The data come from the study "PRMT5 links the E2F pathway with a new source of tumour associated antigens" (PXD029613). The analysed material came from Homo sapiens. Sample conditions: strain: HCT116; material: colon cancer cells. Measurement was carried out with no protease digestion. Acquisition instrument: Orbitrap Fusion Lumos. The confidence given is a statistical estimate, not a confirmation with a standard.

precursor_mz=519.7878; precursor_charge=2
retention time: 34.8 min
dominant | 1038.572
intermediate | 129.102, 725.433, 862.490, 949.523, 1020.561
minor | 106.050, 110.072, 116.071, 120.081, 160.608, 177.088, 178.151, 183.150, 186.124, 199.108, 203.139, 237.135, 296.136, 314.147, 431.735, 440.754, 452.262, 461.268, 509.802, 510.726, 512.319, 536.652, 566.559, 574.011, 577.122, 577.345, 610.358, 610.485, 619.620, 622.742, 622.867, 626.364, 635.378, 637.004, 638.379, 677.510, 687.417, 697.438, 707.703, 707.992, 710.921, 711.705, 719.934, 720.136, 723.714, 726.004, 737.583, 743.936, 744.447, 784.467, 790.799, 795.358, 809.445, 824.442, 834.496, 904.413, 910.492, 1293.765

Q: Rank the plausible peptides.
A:
  RELLNVHSA, probability 0.99

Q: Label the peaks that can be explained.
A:
| m/z | ion |
|---|---|
| 177.09 | y2 |
| 314.15 | y3 |
| 512.32 | b4 |
| 626.36 | b5 |
| 725.43 | b6 |
| 862.49 | b7 |
| 949.52 | b8 |
| 296.14 | y3-H2O |
| 697.44 | a6 |
| 834.50 | a7 |
| 1038.57 | prec |
| 110.07 | Imm-H |